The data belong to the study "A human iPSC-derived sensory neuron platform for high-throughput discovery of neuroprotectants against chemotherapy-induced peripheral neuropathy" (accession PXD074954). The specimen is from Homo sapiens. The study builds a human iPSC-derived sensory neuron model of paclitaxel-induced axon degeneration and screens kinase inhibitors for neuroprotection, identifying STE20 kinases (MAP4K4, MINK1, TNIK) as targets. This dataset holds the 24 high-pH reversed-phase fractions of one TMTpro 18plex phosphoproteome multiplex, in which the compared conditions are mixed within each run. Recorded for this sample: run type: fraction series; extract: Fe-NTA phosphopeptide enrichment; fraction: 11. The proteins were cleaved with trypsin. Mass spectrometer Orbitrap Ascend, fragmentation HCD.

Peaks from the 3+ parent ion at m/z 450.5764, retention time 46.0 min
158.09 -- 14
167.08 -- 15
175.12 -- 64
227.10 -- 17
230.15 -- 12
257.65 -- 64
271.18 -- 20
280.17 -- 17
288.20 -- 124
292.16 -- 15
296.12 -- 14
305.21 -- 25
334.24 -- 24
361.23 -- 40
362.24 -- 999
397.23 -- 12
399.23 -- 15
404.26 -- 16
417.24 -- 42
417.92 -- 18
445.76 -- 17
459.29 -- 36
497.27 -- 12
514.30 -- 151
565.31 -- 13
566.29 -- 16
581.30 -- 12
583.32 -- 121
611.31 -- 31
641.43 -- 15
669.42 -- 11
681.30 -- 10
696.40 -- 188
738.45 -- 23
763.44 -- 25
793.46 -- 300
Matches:
#1 (+304.21)-GPPLS(+79.97)PEIR | secure, 99%
PTMs: a TMTpro tag on the N-terminus and phosphorylation on S5; Molecular formula: C51[13C]7H98N13[15N]2O19P; Mass error: -0.2 ppm; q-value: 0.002; From protein: Chromosome alignment-maintaining phosphoprotein 1 (CHAMP1, Q96JM3); Location: 423-431; Organism: Homo sapiens; Observed mass: 1348.707 Da; Termini: one end was not made by the enzyme; Order taken from the database: P3-L4
Fragment ions: 362.24: b1, 793.46: y7-H3PO4, 696.40: y6-H3PO4, 514.30: y4, 288.20: y2, 583.32: y5-H3PO4, 257.65: y4^2+, 175.12: y1, 417.24: y3, 459.29: b2, 305.21: intact tag, 334.24: a1, 738.45: b5-H3PO4, 271.18: y2-NH3, 417.92: precursor-H3PO4^3+, 227.10: int. PE, 445.76: y8-H3PO4^2+, 292.16: y5-H3PO4^2+, 399.23: y3-H2O, 641.43: a4, 158.09: y1-NH3, 397.23: y7-H3PO4^2+, 497.27: y4-NH3, 669.42: b4, 681.30: y5